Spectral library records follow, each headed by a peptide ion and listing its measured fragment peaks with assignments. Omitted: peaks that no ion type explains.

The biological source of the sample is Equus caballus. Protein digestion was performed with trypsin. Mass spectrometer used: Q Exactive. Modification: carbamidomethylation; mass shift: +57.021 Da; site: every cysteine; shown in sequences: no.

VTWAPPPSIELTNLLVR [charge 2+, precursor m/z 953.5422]
159.0911 [1000][imm W]  167.1172 [70][int. PP-CO]  173.1277 [52][a2]  175.1181 [101][y1]
183.1120 [30][b2-H2O]  185.0914 [79][int. PS]  195.1119 [73][int. PP]  201.1225 [54][b2]
230.1278 [47][int. WA-CO]  258.1223 [68][int. WA]  280.1642 [30][int. PSI-H2O]  288.1326 [64][int. TW]
298.1750 [51][int. PSI]  359.1698 [46][int. TWA]  369.1907 [318][b3-H2O]  387.2003 [57][b3]
440.2270 [75][b4-H2O]  627.8726 [109][y11^2]  676.3979 [687][y12^2]  715.4429 [83][y6]
724.9240 [278][y13^2]  828.5280 [132][y7]  957.5667 [115][y8]  1157.6831 [97][y10]
1254.7375 [310][y11]  1351.7876 [287][y12]  1431.8137 [66][y13-NH3]  1448.8408 [772][y13]
Confidence: 0.99